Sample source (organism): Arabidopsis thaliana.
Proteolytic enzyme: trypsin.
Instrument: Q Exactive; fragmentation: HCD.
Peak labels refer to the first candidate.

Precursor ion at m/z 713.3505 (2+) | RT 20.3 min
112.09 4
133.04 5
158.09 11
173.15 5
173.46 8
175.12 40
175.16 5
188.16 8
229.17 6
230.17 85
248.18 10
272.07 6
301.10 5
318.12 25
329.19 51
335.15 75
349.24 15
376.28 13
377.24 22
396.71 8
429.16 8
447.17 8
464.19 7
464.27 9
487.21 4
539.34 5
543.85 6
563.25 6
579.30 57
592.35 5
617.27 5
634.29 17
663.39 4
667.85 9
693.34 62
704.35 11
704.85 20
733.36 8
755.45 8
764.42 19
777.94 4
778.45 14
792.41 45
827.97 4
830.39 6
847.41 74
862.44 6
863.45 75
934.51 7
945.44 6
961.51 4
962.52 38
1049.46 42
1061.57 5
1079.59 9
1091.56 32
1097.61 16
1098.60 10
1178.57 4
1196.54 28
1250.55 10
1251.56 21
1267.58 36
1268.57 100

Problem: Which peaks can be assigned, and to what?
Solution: y1 +R at 175.12; y2 +C[+57.0215] at 335.15; y3 +E at 464.19; y4 +V at 563.25; y5 +A at 634.29; y6 +V at 733.36; y7 +N at 847.41; y9 +SD at 1049.46; b1 +[+229.1629]-F at 377.24; b2 +S at 464.27; b3 +D at 579.30; b4 +N at 693.34; b5 +V at 792.41; b6 +A at 863.45; b7 +V at 962.52; b8 +E at 1091.56; y1-NH3 at 158.09; y2-NH3 at 318.12; y3-NH3 at 447.17; y5-NH3 at 617.27; y7-NH3 at 830.39; a1 at 349.24; a5 at 764.42; p-H2O^2 at 704.35; p-NH3^2 at 704.85; immonium R-NH3 at 112.09; immonium C(cam) at 133.04; whole tag at 230.17

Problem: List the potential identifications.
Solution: [+229.1629]-FSDNVAVEC[+57.0215]R (99%)